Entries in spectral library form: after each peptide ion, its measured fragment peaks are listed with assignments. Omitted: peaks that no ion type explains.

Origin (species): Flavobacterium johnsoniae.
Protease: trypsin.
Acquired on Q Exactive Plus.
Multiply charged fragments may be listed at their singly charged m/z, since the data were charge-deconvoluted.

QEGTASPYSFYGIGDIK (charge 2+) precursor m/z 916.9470
(129.103) 95 y1-H2O
(136.076) 46 Imm-Y
(240.098) 91 b2-H2O
(260.196) 88 y2
(348.154) 91 internal-SPY
(398.167) 269 b4-H2O
(432.242) 106 y4
(556.239) 74 b6-H2O
(602.349) 314 y6
(765.410) 84 y7
(912.470) 88 y8
(999.519) 112 y9
(1259.626) 1000 y11
(1346.663) 284 y12
Certainty: strong, 90%

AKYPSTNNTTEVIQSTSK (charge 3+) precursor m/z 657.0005
(200.140) 280 b2
(234.145) 307 y2
(363.203) 479 b3
(422.224) 555 y4
(550.289) 423 y5
(663.368) 1000 y6
(762.431) 719 y7
(891.477) 763 y8
(992.528) 487 y9
Certainty: very strong, 99%